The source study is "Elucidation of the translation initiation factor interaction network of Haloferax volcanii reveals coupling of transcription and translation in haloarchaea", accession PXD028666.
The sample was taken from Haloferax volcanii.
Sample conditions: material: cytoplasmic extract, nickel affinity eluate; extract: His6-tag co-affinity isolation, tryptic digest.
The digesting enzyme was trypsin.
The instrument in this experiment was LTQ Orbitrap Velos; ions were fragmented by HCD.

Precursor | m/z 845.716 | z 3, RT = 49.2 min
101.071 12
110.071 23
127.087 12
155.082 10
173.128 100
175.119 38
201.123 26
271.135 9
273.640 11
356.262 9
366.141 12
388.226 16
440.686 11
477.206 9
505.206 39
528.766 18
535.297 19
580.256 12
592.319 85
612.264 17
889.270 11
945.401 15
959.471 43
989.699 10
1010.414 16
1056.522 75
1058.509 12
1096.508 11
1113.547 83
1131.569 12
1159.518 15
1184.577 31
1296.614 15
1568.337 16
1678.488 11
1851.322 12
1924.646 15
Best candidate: TVEM[+15.9949]HHEEVDQAGPGD[-18.0106]NVGFNVR, probability 80% / other, probability 20%
Neutral mass: 2534.126 Da
Assigned peaks: 175.119: y1 | 388.226: y3 | 535.297: y4 | 592.319: y5 | 959.471: y9 | 1056.522: y10 | 528.766: y10(2+) | 1113.547: y11 | 1184.577: y12 | 201.123: b2 | 477.206: b4 | 440.686: b7(2+) | 505.206: b8(2+) | 612.264: b10(2+) | 1096.508: y11-NH3 | 945.401: b8-CH4SO | 173.128: a2 | 127.087: internal GP-CO | 155.082: internal GP | 366.141: internal PGD[-18.0106]N | 101.071: imm Q | 110.071: imm H